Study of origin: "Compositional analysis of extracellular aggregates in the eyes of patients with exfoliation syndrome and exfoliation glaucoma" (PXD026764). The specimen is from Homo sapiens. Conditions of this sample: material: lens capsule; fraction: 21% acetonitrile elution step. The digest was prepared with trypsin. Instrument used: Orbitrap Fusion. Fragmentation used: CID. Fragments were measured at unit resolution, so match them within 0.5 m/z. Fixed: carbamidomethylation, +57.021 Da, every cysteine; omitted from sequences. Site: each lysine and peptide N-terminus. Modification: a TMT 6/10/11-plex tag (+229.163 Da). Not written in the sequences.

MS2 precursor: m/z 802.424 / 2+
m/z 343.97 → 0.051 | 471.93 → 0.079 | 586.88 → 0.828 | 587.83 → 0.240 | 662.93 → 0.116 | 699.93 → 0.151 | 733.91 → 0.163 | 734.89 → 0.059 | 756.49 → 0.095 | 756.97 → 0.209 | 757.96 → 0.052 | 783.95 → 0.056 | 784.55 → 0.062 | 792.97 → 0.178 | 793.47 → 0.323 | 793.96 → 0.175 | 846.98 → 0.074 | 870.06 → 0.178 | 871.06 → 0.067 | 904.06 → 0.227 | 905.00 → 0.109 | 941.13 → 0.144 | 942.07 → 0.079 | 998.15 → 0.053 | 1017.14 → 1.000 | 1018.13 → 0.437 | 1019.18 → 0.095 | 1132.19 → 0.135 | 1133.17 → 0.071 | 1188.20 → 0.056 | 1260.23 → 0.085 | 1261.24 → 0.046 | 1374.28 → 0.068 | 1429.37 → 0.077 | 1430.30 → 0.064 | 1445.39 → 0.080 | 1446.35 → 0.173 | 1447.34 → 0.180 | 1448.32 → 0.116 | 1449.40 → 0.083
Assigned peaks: y_6 at 662.93 | y_7 at 733.91 | y_8 at 846.98 | y_9 at 904.06 | y_10 at 1017.14 | y_11 at 1132.19 | y_12 at 1260.23 | b_1 at 343.97 | b_2 at 471.93 | b_3 at 586.88 | b_4 at 699.93 | b_5 at 756.97 | b_6 at 870.06 | b_7 at 941.13 | b_8 at 998.15 | b_12 at 1429.37 | precursor-H2O++ at 793.47 | b_3 iso1 at 587.83 | y_7 iso1 at 734.89 | b_5 iso1 at 757.96 | b_6 iso1 at 871.06 | y_9 iso1 at 905.00 | b_7 iso1 at 942.07 | y_10 iso1 at 1018.13 | y_11 iso1 at 1133.17 | y_12 iso1 at 1261.24 | b_12 iso1 at 1430.30
Sequences that fit: {"NQDLGLAGSCLAR": "99%"}
Mods: only the fixed ones | Formula: C63[13C]4H115N20[15N]O22S | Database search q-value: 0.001 | Protein match: Collagen alpha-2(IV) chain (COL4A2, P08572) | Position in protein: 1528-1540 | Termini: one end was not made by the enzyme | Order not shown by the fragments: S9-A12